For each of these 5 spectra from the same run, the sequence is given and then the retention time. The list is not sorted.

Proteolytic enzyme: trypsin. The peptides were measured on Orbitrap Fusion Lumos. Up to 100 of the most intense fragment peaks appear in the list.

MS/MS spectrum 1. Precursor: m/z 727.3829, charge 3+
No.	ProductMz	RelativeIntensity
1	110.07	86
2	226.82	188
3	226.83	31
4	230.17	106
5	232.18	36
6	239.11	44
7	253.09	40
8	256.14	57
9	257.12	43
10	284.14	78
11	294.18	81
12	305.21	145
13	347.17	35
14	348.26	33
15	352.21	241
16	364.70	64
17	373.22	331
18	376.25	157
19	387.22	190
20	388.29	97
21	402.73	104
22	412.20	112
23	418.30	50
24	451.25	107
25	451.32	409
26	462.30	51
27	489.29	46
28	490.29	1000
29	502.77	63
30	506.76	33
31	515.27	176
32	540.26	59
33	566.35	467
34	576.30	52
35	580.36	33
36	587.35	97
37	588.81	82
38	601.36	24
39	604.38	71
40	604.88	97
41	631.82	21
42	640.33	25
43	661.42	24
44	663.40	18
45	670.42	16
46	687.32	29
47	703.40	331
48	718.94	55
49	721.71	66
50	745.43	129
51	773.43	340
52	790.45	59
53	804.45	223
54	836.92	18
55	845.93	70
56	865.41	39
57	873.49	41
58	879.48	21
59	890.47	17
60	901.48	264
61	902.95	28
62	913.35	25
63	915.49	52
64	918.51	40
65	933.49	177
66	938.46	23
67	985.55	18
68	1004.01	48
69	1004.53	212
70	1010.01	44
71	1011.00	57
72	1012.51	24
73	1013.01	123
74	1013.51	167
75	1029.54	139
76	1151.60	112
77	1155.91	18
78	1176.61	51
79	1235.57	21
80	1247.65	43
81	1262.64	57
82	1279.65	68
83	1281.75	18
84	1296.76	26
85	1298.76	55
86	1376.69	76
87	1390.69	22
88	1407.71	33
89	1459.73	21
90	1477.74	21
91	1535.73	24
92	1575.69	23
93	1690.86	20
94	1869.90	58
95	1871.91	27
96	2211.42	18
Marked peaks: Imm-H at 110.07; internal TH at 239.11; internal HN(+0.98) at 253.09; internal PW-28 at 256.14; internal QQ at 257.12; internal PW at 284.14; whole tag at 305.21; internal QFA at 347.17; a1 at 348.26; y3^2 at 352.21; b1 at 376.25; y4^2 at 402.73; internal PWQ at 412.20; y1 at 451.32; a2 at 462.30; b2 at 490.29; y6^2 at 502.77; internal PWQQ at 540.26; y2 at 566.35; y7^2 at 576.30; b3 at 587.35; y8-17^2 at 631.82; y8^2 at 640.33; internal PWQQF at 687.32; y3 at 703.40; precursor-17^3 at 721.71; a4 at 745.43; b4 at 773.43; y4 at 804.45; y11-18^2 at 836.92; y11^2 at 845.93; b12^2 at 865.41; a5 at 873.49; b5 at 901.48; y12^2 at 902.95; y5-18 at 915.49; y5 at 933.49; y6 at 1004.53; b6-17 at 1012.51; b6 at 1029.54; y7 at 1151.60; b7 at 1176.61; b8 at 1247.65; y8-17 at 1262.64; y8 at 1279.65; b9 at 1376.69; y9-17 at 1390.69; y9 at 1407.71; b10-18 at 1459.73; b10 at 1477.74; y11 at 1690.86
Putative IDs: {"(+304.21)-ANPWQQFAETHN(+0.98)K(+304.21)": "99%"}
Eluted at 66.4 min

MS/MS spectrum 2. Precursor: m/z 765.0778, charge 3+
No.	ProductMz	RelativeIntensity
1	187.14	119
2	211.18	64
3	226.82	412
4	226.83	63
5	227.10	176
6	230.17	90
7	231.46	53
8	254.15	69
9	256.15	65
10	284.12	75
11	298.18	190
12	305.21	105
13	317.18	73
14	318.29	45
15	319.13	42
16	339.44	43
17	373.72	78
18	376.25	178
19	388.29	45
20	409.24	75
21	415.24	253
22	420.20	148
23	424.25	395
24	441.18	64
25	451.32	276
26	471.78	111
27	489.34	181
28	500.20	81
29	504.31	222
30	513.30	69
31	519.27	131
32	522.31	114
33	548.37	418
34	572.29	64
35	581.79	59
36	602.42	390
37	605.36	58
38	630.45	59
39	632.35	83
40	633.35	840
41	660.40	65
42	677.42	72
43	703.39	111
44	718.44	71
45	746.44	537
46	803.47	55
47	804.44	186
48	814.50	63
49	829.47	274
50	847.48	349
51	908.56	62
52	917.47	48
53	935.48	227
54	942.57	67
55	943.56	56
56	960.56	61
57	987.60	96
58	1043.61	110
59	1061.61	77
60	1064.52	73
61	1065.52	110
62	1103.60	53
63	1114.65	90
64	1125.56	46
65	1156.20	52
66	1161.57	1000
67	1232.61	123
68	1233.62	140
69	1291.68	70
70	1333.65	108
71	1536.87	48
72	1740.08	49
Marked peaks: internal PE at 227.10; whole tag at 305.21; b1 at 376.25; y4 at 420.20; b2 at 504.31; y5 at 519.27; y11-18^2 at 572.29; a3 at 605.36; y6 at 632.35; b3 at 633.35; y7 at 703.39; a4 at 718.44; b4 at 746.44; y8 at 804.44; b5-18 at 829.47; b5 at 847.48; y9-18 at 917.47; y9 at 935.48; b6 at 960.56; b7-18 at 1043.61; b7 at 1061.61; y10 at 1064.52; b8-18 at 1114.65; y11 at 1161.57; y12 at 1232.61; y12 iso1 at 1233.62; y13 at 1333.65
Putative IDs: {"(+304.21)-AQQ(+0.98)LTLTAPEMTALVGGMR": "98%"}
Eluted at 86.9 min

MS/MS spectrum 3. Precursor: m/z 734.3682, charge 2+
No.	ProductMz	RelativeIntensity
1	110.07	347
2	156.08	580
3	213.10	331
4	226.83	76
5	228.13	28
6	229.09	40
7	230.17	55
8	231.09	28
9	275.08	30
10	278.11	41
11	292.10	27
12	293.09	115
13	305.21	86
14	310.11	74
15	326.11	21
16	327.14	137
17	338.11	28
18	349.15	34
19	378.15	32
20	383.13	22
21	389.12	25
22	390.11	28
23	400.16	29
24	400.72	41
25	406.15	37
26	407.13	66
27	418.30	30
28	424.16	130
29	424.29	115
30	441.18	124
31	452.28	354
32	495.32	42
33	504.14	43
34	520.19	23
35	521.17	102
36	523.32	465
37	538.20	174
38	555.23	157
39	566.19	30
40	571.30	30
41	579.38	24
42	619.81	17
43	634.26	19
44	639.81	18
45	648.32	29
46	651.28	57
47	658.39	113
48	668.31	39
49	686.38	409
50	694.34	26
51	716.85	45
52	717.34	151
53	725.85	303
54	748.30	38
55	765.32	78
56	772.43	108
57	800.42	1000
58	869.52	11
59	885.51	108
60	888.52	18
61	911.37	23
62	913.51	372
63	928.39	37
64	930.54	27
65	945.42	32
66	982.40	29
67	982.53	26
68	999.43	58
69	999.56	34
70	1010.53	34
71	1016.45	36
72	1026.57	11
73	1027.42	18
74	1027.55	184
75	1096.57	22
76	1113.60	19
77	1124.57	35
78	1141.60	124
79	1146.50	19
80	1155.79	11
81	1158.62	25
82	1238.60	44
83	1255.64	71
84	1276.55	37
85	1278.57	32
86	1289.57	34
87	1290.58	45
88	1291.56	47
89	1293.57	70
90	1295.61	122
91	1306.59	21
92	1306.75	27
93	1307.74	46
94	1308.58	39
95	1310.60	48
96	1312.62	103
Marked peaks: Imm-H at 110.07; y1 at 156.08; y2 at 213.10; internal NI at 228.13; internal NN at 229.09; internal YN at 278.11; whole tag at 305.21; y3-17 at 310.11; y3 at 327.14; internal AYN at 349.15; internal NNNG at 400.16; y4-17 at 424.16; a1 at 424.29; y4 at 441.18; b1 at 452.28; a2 at 495.32; b2 at 523.32; y5-17 at 538.20; y5 at 555.23; y6-17 at 651.28; a3 at 658.39; y6 at 668.31; b3 at 686.38; precursor-17^2 at 725.85; y7-17 at 765.32; a4 at 772.43; b4 at 800.42; a5 at 885.51; b5 at 913.51; y8-17 at 928.39; y8 at 945.42; y9-17 at 999.43; a6 at 999.56; b6-17 at 1010.53; y9 at 1016.45; b6 at 1027.55; a7 at 1113.60; b7-17 at 1124.57; b7 at 1141.60; b8-17 at 1238.60; b8 at 1255.64
Putative IDs: {"(+304.21)-FAYNINNNGH": "99%"}
Eluted at 54.2 min

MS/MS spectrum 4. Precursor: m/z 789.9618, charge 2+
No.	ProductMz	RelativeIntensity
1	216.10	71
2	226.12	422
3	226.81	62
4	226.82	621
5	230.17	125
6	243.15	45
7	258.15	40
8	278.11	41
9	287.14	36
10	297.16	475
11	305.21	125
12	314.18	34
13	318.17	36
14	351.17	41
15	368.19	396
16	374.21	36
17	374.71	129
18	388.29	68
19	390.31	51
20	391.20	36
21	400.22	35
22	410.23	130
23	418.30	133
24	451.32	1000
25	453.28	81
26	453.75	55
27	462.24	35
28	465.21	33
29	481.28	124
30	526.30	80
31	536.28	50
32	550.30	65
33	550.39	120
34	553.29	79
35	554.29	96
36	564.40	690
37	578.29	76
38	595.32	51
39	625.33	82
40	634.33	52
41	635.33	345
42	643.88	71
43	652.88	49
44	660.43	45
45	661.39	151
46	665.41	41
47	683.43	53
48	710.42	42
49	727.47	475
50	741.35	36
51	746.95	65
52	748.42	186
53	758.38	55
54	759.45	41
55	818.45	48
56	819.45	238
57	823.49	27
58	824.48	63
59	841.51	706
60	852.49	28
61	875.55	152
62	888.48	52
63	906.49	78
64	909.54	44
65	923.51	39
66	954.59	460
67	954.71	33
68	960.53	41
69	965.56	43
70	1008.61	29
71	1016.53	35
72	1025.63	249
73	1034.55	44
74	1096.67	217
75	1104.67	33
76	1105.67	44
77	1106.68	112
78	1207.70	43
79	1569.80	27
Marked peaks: internal PQ at 226.12; b3 at 258.15; internal NY at 278.11; internal PQA at 297.16; whole tag at 305.21; internal PQAA at 368.19; internal LNY at 391.20; y1 at 451.32; internal ALNY at 462.24; internal PQAAL at 481.28; a6 at 526.30; b6-18 at 536.28; b6 at 554.29; y2 at 564.40; internal PQAALN at 595.32; b7 at 625.33; y9-17^2 at 652.88; y9^2 at 661.39; y3 at 727.47; y4-18 at 823.49; y4-17 at 824.48; y4 at 841.51; y5 at 954.59; y6-17 at 1008.61; y6 at 1025.63; y7 at 1096.67; y8-17 at 1207.70
Putative IDs: {"SGLPQAALNYIK(+304.21)": "99%"}
Eluted at 73.6 min

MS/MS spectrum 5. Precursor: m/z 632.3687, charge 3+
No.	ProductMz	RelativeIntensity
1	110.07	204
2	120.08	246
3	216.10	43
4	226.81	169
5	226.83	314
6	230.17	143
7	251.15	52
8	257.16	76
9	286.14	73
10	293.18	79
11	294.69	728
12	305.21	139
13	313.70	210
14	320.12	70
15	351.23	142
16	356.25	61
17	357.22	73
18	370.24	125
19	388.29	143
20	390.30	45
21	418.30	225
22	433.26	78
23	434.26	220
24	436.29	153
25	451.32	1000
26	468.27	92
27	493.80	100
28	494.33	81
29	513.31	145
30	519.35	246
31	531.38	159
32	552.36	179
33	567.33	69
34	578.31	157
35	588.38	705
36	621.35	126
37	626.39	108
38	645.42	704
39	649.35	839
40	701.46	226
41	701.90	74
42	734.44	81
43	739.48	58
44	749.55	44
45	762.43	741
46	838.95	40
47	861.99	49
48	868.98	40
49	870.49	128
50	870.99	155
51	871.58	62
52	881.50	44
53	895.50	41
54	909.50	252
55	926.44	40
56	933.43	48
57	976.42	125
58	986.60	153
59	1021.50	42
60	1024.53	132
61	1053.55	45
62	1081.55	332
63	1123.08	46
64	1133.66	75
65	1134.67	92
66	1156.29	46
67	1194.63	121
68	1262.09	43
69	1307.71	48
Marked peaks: Imm-H at 110.07; Imm-F at 120.08; internal SGA at 216.10; internal IH at 251.15; internal N(+0.98)GI at 286.14; y2^2 at 294.69; whole tag at 305.21; internal FN(+0.98)G at 320.12; y3^2 at 351.23; b1 at 434.26; y5^2 at 436.29; y1 at 451.32; y6^2 at 493.80; y7^2 at 567.33; b3 at 578.31; y2 at 588.38; a4 at 621.35; b4 at 649.35; y3 at 701.46; a5 at 734.44; b5 at 762.43; a6 at 881.50; b6 at 909.50; y6 at 986.60; b7 at 1024.53; a8 at 1053.55; b8 at 1081.55; y7 at 1133.66; y7 iso1 at 1134.67; b9 at 1194.63; b10 at 1307.71
Putative IDs: {"(+304.21)-ESGAIFN(+0.98)GIIHK(+304.21)": "99%"}
Eluted at 70.2 min